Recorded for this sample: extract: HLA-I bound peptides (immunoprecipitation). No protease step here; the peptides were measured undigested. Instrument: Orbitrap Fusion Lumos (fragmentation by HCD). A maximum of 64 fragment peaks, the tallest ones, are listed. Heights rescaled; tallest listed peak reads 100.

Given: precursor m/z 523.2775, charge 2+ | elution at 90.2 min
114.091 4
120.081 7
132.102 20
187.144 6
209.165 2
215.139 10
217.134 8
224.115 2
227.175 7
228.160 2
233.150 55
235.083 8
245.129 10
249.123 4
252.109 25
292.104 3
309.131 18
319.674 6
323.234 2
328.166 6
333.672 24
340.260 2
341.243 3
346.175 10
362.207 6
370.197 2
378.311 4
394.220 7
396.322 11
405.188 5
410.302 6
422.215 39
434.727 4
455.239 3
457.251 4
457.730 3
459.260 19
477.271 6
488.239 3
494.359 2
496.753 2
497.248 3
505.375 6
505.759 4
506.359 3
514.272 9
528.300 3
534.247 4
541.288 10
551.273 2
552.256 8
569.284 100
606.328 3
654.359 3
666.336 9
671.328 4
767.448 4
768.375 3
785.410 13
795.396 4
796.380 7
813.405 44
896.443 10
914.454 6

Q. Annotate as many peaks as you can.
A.
y1-H2O 114.091
immonium F 120.081
y1 132.102
y2-H2O 215.139
int(FP-CO) 217.134
a2 224.115
y2 233.150
b2-NH3 235.083
int(FP) 245.129
int(FT) 249.123
b2 252.109
b3-NH3 292.104
b3 309.131
int(PFT-H2O) 328.166
b6^2 333.672
int(PFT) 346.175
y3-H2O 362.207
a4 394.220
b4-NH3 405.188
b4 422.215
int(HGIF) 455.239
y8-H2O^2 457.251
b8^2 457.730
y4-H2O 459.260
y4 477.271
precursor-H2O^2 514.272
a5 541.288
b5-H2O 551.273
b5-NH3 552.256
b5 569.284
y5-H2O 606.328
b6 666.336
a7 785.410
b7-H2O 795.396
b7-NH3 796.380
b7 813.405
b8-H2O 896.443
b8 914.454

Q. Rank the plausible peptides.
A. {"NHGIFPFTL": "high"}

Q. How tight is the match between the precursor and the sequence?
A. From the calculated m/z, 523.2769, an error of +1.1 ppm follows.

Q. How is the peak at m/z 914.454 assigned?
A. At m/z 914.454: b8, corresponding to the first 8 residues (NHGIFPFT), charge 1+.